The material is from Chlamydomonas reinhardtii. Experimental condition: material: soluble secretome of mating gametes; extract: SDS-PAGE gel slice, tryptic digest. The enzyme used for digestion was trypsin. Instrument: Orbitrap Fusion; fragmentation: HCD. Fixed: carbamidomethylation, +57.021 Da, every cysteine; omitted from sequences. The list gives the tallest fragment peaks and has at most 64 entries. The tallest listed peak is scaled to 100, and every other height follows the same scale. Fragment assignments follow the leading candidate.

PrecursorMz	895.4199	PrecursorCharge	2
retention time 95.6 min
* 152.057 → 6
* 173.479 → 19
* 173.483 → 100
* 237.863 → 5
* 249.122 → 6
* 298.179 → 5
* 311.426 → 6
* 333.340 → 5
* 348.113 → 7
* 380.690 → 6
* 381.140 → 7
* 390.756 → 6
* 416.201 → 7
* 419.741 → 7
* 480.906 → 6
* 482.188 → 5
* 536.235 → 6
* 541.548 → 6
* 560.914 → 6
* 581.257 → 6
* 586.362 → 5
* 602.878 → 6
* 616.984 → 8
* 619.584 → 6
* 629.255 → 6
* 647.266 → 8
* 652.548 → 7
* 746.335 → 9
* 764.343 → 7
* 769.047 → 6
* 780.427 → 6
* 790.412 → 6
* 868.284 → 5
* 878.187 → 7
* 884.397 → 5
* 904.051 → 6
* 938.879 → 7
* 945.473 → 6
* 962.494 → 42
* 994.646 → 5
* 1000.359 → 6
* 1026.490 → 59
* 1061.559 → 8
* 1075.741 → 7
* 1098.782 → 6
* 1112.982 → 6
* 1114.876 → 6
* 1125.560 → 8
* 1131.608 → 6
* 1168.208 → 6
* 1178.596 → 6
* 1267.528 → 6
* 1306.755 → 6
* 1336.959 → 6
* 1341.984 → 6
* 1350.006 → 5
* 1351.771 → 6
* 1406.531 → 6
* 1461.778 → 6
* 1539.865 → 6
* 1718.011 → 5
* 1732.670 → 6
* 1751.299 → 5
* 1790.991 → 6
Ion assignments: y8+ 1026.49 | y9+ +V 1125.56 | b7+ 764.34 | y8-CH4SO+ 962.49 | y9-CH4SO+ 1061.56 | b6-H2O+ 647.27 | b7-H2O+ 746.34
Interpretation: EDATFTVPYELTM[Oxidation]TR (tentative, 60%)